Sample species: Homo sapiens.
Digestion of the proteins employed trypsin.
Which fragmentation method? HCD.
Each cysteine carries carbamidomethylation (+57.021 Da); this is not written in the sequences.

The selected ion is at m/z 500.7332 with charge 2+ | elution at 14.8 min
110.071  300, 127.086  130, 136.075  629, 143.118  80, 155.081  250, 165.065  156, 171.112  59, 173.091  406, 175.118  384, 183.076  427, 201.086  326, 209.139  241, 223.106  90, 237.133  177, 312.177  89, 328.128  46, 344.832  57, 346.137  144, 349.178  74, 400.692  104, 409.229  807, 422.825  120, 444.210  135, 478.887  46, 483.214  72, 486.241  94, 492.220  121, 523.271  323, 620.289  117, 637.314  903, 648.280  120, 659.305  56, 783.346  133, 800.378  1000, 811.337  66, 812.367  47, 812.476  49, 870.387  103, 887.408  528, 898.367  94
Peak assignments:
175.12  y1 +R
312.18  y2 +H
409.23  y3 +P
523.27  y4 +N
637.31  y5 +N
800.38  y6 +Y
400.69  y6^2+
887.41  y7 +S
444.21  y7^2+
201.09  b2 +[Acetyl]-AS
620.29  y5-17
783.35  y6-17
870.39  y7-17
183.08  b2-18
346.14  b3-18
173.09  a2
492.22  precursor-17^2+
110.07  imm H
136.08  imm Y
Candidate peptides:
* [Acetyl]-ASYNNPHR, probability 99%
Modified residues: acetylation on the N-terminus | Calculated monoisotopic mass: 999.4522 Da | Precursor error: -0.4 ppm | Explained intensity: 77% | Protein match: UV excision repair protein RAD23 homolog A (RAD23A, P54725) | Observed mass: 999.452 Da